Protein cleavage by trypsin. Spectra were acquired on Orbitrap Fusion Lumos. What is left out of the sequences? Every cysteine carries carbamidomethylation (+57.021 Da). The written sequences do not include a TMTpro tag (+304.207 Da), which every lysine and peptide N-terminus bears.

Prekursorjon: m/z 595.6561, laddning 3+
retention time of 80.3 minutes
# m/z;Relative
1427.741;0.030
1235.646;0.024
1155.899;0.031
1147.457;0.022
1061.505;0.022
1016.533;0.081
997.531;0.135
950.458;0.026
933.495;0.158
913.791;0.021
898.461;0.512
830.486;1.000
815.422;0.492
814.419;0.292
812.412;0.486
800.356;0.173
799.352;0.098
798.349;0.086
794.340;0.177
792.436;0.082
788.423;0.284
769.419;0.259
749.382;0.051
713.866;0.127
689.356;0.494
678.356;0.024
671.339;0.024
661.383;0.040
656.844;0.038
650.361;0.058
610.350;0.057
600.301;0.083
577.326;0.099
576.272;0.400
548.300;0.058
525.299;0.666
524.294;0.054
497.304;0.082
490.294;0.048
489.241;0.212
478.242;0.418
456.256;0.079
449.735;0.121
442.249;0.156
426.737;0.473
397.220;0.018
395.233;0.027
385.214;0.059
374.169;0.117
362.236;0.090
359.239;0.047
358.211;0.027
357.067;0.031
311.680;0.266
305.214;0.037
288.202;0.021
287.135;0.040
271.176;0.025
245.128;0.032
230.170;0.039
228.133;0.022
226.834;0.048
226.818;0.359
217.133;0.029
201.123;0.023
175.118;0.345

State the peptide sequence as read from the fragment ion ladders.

A precursor at m/z 595.6561 with charge 3+ means a neutral mass of 1783.946 Da.

y series | from C-terminus | start H2O + H+ (19.018):
y1 175.118: +156.100 = R
y ion 489.241: +314.123 = a gap consistent with Q + W
y ion 576.272: +87.031 = S
y ion 689.356: +113.084 = L/I
y ion 788.423: +99.067 = V
y ion 1016.533: +228.110 = a gap consistent with D + L/I, or E + V, or M + P
Remainder from the last y ion to MH+: 768.42 = an unassigned stretch

The b ions, taken from the N-terminus, build up from a proton (1.007):
b1 362.236: +361.229 = G with the terminal +304.21
b2 525.299: +163.063 = Y
b4 769.419: +244.120 = a gap consistent with F + P, or L/I + M
b5 898.461: +129.042 = E
b6 997.531: +99.070 = V

Reading, N- to C-terminus: GY[gap 244.120]EVVLS[gap 314.123]R (unresolved stretches are given as masses). Leu and Ile weigh the same, so both are written L.

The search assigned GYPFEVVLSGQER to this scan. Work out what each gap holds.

244.120: PF, 244.121 by calculation
314.123: GQE, 314.123 by calculation
Calculated mass 1783.943 Da; observed 1783.946 Da.

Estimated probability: 0.99
Ions assigned: b2 = 525.299, b5 = 898.461, y6 = 689.356, y5 = 576.272, y1 = 175.118, y7 = 788.423, b4 = 769.419, y4 = 489.241, b6 = 997.531, int PFE = 374.169, b1 = 362.236, a2 = 497.304, y9 = 1016.533, y2-NH3 = 287.135, whole tag = 305.214, y6-H2O = 671.339